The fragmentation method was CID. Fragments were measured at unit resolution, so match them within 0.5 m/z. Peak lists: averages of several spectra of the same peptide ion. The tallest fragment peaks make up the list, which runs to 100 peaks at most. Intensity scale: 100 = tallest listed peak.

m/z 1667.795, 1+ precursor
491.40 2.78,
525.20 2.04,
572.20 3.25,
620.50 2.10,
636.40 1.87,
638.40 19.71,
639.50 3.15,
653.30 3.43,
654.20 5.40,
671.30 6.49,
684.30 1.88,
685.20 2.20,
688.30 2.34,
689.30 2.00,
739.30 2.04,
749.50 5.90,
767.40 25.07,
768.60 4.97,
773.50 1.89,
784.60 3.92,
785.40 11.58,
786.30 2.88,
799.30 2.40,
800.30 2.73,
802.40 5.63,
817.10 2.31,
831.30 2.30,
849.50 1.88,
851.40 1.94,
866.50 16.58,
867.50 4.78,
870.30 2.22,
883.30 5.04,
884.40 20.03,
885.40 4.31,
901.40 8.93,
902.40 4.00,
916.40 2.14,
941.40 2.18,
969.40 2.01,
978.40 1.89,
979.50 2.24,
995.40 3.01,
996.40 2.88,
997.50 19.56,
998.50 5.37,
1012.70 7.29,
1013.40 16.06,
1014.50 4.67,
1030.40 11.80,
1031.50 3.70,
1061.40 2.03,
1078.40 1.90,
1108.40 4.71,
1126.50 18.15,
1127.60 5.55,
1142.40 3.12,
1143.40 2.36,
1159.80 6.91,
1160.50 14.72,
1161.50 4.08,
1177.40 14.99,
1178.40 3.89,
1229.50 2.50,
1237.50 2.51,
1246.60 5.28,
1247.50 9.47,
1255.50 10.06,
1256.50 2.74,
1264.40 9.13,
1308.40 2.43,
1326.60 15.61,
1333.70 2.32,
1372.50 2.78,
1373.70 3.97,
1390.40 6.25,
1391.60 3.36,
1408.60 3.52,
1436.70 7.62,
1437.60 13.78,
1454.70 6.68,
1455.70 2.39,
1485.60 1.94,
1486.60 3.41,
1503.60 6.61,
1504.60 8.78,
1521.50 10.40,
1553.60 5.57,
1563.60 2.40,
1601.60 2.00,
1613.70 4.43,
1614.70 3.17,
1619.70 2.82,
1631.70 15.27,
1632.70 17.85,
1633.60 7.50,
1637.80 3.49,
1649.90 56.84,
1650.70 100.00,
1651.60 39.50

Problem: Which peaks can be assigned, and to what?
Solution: y6 (638.40), y6 M+1 (639.50), y7 (767.40), y7 M+1 (768.60), y8 (866.50), y8 M+1 (867.50), b8 (901.40), b8 M+1 (902.40), y9 (997.50), y9 M+1 (998.50), b9 (1030.40), b9 M+1 (1031.50), y10 (1126.50), y10 M+1 (1127.60), b10 (1177.40), b10 M+1 (1178.40), y11 (1255.50), y11 M+1 (1256.50), b11 (1264.40), y12 (1326.60), y13-NH3 (1437.60), precursor-H2O (1649.90), precursor-NH3 (1650.70)

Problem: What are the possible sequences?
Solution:
* NVQAEEMVEFSSGLK, probability 99%

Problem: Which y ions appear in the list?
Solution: y6, y7, y8, y9, y10, y11 and y12.

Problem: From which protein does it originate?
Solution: ATP synthase F(1) complex subunit alpha, mitochondrial (Atp5f1a, P15999), residues 89 to 103.